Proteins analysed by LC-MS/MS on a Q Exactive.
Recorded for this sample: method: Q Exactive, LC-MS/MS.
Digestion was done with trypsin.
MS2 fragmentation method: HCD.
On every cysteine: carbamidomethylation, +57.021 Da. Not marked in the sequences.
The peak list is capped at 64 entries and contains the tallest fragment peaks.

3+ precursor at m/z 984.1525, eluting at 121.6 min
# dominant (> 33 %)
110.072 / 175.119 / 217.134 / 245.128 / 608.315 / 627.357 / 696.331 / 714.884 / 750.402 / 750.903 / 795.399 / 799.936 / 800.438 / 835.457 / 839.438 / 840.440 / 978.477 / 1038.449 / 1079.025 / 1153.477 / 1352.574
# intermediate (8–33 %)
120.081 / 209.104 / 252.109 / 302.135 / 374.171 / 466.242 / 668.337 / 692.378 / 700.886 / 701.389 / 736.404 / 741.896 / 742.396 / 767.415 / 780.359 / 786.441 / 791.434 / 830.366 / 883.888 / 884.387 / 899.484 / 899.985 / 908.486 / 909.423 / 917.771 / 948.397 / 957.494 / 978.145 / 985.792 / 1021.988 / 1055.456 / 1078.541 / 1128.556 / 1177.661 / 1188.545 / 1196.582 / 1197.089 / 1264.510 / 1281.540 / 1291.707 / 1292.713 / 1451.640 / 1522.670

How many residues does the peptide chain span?
Number of residues: 28.

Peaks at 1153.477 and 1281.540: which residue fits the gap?
A difference of 128.063 is observed; it matches glutamine (Q), residue mass 128.059.

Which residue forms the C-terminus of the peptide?
Arginine (R).

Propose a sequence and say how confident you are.
LSGTEAHVLGLVNHAVAQN[+0.9840]EEGDAAYQR, 0.99

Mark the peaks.
110.072 -> Imm-H, 175.119 -> y_1, 209.104 -> internal-AH, 252.109 -> internal-NH, 302.135 -> internal-TEA, 466.242 -> y_3, 608.315 -> y_5, 668.337 -> a_7, 696.331 -> b_7, 714.884 -> b_14(2+), 741.896 -> b_15-NH3(2+), 742.396 -> b_15-NH3(2+) 13C, 750.402 -> b_15(2+), 750.903 -> b_15(2+) 13C, 780.359 -> y_7, 795.399 -> b_8, 799.936 -> b_16(2+), 800.438 -> b_16(2+) 13C, 830.366 -> y_15(2+), 835.457 -> b_17(2+), 899.484 -> b_18(2+), 899.985 -> b_18(2+) 13C, 908.486 -> b_9, 978.145 -> prec-H2O(3+), 978.477 -> prec-NH3(3+), 1021.988 -> y_19(2+), 1038.449 -> y_9, 1153.477 -> y_10, 1177.661 -> b_12, 1196.582 -> y_22(2+), 1197.089 -> y_22(2+) 13C, 1264.510 -> y_11-NH3, 1281.540 -> y_11, 1291.707 -> b_13, 1292.713 -> b_13 13C, 1352.574 -> y_12, 1451.640 -> y_13, 1522.670 -> y_14

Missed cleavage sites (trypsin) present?
No missed sites.

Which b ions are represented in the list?
b7, b8, b9, b12, b13, b14, b15, b16, b17 and b18.

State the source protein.
Enoyl-CoA hydratase domain-containing protein 2, mitochondrial (ECHDC2, Q86YB7), residues 196 to 223.

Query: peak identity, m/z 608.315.
That peak, m/z 608.315, is y_5: the last 5 residues (AAYQR), charge 1+.